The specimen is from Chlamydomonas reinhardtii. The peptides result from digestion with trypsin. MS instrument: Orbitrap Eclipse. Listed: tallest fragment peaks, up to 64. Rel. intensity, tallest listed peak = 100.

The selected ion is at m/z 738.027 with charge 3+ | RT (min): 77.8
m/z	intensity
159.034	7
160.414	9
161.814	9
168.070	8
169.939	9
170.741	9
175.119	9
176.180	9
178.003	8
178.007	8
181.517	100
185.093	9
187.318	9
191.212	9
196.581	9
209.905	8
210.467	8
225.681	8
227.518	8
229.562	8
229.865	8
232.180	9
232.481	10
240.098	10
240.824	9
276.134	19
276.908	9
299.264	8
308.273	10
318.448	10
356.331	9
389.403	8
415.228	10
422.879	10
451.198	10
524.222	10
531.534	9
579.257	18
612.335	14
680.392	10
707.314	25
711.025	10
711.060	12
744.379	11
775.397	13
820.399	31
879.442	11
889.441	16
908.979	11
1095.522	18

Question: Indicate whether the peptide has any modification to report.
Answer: Yes. To report: oxidation on M15.

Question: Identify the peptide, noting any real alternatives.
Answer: QQELLYNVEFQLQQM(+15.99)ER - confident

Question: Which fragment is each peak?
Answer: 820.399: y6, 707.314: y5, 579.257: y4, 1095.522: y8, 889.441: b7, 612.335: b5, 775.397: b6, 451.198: y3, 240.098: b2-NH3, 175.119: y1